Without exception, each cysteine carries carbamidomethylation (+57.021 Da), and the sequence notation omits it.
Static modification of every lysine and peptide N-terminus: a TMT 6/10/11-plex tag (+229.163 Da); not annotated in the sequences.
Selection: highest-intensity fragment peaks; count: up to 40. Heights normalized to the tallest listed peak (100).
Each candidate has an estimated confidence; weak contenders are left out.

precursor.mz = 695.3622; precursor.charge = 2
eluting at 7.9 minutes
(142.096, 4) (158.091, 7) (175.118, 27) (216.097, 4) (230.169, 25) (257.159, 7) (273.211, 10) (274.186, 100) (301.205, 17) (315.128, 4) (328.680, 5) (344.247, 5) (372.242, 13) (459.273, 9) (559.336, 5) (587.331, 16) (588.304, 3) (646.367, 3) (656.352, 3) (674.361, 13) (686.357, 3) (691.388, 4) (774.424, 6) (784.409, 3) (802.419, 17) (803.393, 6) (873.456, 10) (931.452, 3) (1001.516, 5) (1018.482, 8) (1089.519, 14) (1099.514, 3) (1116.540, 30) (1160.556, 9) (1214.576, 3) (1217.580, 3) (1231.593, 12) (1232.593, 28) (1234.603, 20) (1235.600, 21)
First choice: AASQSQAQDVR 99%
Chemical formula: C53[13C]4H97N18[15N]O21 | Theoretical neutral mass: 1388.7211 Da | Share of listed intensity explained: 78% | Cleavages seen: 10 of 10 | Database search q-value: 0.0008
Peak assignments: [(158.091, "y1-17"), (175.118, "y1"), (216.097, "SQ internal"), (230.169, "whole tag"), (257.159, "y2-17"), (273.211, "a1"), (274.186, "y2"), (301.205, "b1"), (315.128, "AQD internal"), (344.247, "a2"), (372.242, "b2"), (459.273, "b3"), (559.336, "a4"), (587.331, "b4"), (588.304, "y5"), (646.367, "a5"), (656.352, "b5-18"), (674.361, "b5"), (686.357, "p-18^2"), (774.424, "a6"), (784.409, "b6-18"), (802.419, "b6"), (803.393, "y7"), (873.456, "b7"), (931.452, "y8"), (1001.516, "b8"), (1018.482, "y9"), (1089.519, "y10"), (1099.514, "b9-17"), (1116.540, "b9")]

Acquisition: The protein sample was treated with trypsin for digestion. Peptide fragmentation: HCD.